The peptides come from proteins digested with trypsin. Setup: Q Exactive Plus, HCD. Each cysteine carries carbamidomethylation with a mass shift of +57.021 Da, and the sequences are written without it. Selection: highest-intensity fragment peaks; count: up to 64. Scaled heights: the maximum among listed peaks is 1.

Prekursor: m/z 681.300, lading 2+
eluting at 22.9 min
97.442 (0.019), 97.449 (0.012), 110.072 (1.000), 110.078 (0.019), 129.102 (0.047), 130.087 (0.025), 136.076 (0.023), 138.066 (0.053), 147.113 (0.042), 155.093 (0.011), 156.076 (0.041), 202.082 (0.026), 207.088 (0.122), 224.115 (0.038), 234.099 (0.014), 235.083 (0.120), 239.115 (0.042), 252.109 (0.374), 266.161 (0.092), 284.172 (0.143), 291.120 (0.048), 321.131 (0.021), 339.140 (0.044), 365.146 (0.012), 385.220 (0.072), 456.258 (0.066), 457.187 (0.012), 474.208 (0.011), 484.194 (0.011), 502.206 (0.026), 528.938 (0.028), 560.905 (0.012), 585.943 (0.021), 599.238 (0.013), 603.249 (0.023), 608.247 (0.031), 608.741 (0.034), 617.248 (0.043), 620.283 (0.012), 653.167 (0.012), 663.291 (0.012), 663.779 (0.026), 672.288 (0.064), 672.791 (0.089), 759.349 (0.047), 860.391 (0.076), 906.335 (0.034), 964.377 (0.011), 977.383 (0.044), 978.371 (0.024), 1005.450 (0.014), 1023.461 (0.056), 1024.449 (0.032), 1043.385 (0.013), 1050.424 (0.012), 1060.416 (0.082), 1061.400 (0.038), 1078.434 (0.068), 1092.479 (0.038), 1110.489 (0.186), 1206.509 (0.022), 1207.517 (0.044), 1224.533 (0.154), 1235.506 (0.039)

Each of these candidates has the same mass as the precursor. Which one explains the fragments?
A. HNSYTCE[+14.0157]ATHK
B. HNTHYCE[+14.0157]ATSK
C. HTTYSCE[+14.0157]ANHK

HNSYTCE[+14.0157]ATHK, listed as A.

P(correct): 90%
Assignments: 110.072 (immonium H), 129.102 (y1-H2O), 130.087 (y1-NH3), 136.076 (immonium Y), 147.113 (y1), 202.082 (int NS), 224.115 (a2), 234.099 (b2-H2O), 235.083 (b2-NH3), 239.115 (int TH), 252.109 (b2), 266.161 (y2-H2O), 284.172 (y2), 321.131 (b3-H2O), 339.140 (b3), 365.146 (int NSY), 385.220 (y3), 456.258 (y4), 474.208 (a4), 484.194 (b4-H2O), 502.206 (b4), 599.238 (b10-H2O++), 603.249 (b5), 608.247 (b10++), 672.288 (precursor-H2O++), 672.791 (precursor-NH3++), 759.349 (y6), 860.391 (y7), 906.335 (b7), 977.383 (b8), 1005.450 (y8-H2O), 1023.461 (y8), 1060.416 (b9-H2O), 1061.400 (b9-NH3), 1078.434 (b9), 1092.479 (y9-H2O), 1110.489 (y9), 1206.509 (y10-H2O), 1207.517 (y10-NH3), 1224.533 (y10)